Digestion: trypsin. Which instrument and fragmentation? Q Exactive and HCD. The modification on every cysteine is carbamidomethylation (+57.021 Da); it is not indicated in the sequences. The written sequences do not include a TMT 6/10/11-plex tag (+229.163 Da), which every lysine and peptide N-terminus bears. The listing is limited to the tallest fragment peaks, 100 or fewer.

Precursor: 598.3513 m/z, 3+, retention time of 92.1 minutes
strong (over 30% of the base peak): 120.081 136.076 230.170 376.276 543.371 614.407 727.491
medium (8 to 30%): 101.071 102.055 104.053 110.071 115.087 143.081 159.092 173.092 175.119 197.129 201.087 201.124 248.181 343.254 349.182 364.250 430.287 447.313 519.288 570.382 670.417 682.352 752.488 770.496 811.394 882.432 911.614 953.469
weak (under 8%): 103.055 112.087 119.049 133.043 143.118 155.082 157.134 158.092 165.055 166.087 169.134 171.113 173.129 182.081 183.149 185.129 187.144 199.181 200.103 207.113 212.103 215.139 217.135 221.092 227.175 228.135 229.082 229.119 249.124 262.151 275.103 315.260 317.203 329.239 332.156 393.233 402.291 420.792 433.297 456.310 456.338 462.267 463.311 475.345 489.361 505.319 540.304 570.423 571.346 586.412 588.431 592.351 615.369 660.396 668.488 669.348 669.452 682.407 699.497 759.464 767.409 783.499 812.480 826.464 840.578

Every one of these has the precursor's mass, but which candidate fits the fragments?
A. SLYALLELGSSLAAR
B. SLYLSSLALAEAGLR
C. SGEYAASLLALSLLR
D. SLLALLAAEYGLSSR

It is D, SLLALLAAEYGLSSR. b and y ions that find a matching peak: 3 for A, 3 for B, 2 for C and 16 for D.

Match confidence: 99%
Fragment assignments:
mz,ion
175.119,y1
262.151,y2
349.182,y3
462.267,y4
519.288,y5
682.352,y6
811.394,y7
882.432,y8
953.469,y9
317.203,b1
430.287,b2
543.371,b3
614.407,b4
727.491,b5
840.578,b6
911.614,b7
158.092,y1-NH3
332.156,y3-NH3
402.291,a2
586.412,a4
699.497,a5
592.351,precursor-H2O^3
102.055,Imm-E
112.087,Imm-R-NH3
136.076,Imm-Y
230.170,cleaved tag